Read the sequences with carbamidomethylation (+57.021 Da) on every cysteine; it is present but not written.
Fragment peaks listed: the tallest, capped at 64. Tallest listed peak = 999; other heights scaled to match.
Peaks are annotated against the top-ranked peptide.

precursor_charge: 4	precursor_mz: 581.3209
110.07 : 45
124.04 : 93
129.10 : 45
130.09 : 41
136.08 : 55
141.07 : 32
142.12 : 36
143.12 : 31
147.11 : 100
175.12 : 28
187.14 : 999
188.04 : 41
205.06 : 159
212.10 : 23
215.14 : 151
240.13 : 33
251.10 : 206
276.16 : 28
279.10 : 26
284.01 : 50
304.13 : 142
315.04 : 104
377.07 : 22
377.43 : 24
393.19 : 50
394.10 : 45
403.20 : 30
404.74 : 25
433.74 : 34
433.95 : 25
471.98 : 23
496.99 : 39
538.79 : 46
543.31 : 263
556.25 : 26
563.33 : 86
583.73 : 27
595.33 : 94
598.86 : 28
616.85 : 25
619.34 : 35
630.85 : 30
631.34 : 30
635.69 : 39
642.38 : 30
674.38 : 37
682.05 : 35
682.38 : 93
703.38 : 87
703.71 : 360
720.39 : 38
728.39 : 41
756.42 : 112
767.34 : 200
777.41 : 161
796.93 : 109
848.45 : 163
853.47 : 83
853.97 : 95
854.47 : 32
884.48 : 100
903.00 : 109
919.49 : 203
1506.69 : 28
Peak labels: 147.11 y1 +K, 619.34 y6, 720.39 y7 +T, 777.41 y8 +G, 848.45 y9 +A, 919.49 y10 +A, 728.39 y15 2+, 796.93 y16 2+ +H, 853.47 y17 2+ +I, 903.00 y18 2+ +V, 703.38 y21 3+ +GM(ox)V, 215.14 b2 +TI, 631.34 b19 3+, 129.10 y1-H2O, 130.09 y1-NH3, 187.14 a2, 205.06 int. GM(ox), 304.13 int. GM(ox)V, 403.20 int. GM(ox)VV, 110.07 imm H, 853.97 y17 2+ M+1
Proposed peptide: TIGM(ox)VVIHKTGHIAAGTSTNGIK, secure
PTMs: oxidation on M4
Molecular formula: C100H172N30O31S
Monoisotopic mass: 2321.2526 Da
Mass error: +0.8 ppm
Share of listed intensity explained: 51%
Bond coverage: 12 of 22

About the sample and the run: Sample origin: Homo sapiens. The data were collected using HCD fragmentation.